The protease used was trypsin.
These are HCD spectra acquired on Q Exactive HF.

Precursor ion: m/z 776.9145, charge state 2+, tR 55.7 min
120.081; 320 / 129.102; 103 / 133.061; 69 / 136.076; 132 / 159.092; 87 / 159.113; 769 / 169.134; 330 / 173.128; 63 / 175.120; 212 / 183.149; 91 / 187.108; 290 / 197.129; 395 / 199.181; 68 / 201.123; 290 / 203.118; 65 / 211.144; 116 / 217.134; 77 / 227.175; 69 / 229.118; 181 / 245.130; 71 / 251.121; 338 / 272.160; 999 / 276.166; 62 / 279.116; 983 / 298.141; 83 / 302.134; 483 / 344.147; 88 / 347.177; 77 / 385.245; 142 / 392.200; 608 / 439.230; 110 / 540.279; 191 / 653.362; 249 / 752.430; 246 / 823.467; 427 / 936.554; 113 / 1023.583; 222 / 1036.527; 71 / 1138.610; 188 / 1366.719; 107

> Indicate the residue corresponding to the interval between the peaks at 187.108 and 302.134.
The gap equals 115.026 and corresponds to aspartate (D), which has a residue mass of 115.027.

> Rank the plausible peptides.
SVDLDSLAVLTYTR
Posterior probability: 0.99

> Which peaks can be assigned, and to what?
175.120 [y1], 276.166 [y2], 439.230 [y3], 540.279 [y4], 653.362 [y5], 752.430 [y6], 823.467 [y7], 936.554 [y8], 1023.583 [y9], 1138.610 [y10], 1366.719 [y12], 187.108 [b2], 302.134 [b3], 159.113 [a2], 272.160 [internal SLA], 344.147 [internal DLD], 385.245 [internal AVLT], 136.076 [imm(Y)]

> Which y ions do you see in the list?
y1, y2, y3, y4, y5, y6, y7, y8, y9, y10 and y12.

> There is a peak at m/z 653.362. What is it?
The m/z 653.362 peak is y5, meaning the last 5 residues (LTYTR), charge 1+.

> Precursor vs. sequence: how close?
Calculation gives m/z 776.9145, hence an error of 0.0 ppm.

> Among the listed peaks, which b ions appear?
b2 and b3.